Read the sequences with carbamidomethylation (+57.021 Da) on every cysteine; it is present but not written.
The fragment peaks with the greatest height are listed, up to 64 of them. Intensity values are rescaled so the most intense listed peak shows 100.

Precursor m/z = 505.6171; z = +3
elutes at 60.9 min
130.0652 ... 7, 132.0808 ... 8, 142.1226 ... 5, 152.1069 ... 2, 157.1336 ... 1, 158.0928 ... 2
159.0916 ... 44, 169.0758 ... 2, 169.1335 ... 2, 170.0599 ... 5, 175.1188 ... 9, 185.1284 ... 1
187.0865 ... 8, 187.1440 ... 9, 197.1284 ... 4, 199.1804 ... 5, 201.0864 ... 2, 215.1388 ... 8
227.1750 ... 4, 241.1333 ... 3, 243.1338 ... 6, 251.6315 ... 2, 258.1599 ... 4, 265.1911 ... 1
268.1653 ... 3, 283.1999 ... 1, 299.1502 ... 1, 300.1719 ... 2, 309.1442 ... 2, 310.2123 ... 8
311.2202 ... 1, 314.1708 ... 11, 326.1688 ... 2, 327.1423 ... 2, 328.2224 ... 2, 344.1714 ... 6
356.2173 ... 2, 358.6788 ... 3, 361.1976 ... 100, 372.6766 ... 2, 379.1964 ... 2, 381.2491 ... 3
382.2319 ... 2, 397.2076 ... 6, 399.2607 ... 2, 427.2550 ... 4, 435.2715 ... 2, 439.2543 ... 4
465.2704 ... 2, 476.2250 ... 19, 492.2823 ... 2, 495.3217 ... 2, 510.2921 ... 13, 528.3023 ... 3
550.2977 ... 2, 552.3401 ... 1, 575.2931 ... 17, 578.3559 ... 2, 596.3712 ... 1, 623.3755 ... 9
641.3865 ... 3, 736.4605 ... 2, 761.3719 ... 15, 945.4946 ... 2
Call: LTILEALWVDWR, 0.99
Mods: none
Monoisotopic mass: 1513.8293 Da
Error: +0.1 ppm
Matched intensity: 73%
Source protein: Ligand-gated cation channel ZACN (ZACN, Q401N2)
Species: Homo sapiens
Precursor neutral mass: 1513.829 Da
Peak assignments: 361.1976: y2, 159.0916: Imm-W, 476.2250: y3, 575.2931: y4, 761.3719: y5, 314.1708: int. LEA, 175.1188: y1, 623.3755: b6-H2O, 187.1440: a2, 215.1388: b2, 310.2123: b3-H2O, 344.1714: y2-NH3, 243.1338: int. LE, 199.1804: int. IL-CO, 197.1284: b2-H2O, 427.2550: int. ILEA, 227.1750: int. IL, 641.3865: b6, 328.2224: b3, 356.2173: int. ILE, 300.1719: int. LW, 201.0864: int. EA, 158.0928: y1-NH3, 945.4946: y7, 372.6766: y5-NH3²⁺, 736.4605: b7-H2O, 552.3401: b5-H2O, 157.1336: int. AL-CO, 185.1284: int. AL

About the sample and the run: The sample under study is from Homo sapiens. Proteolysis: trypsin. Which fragmentation method? HCD.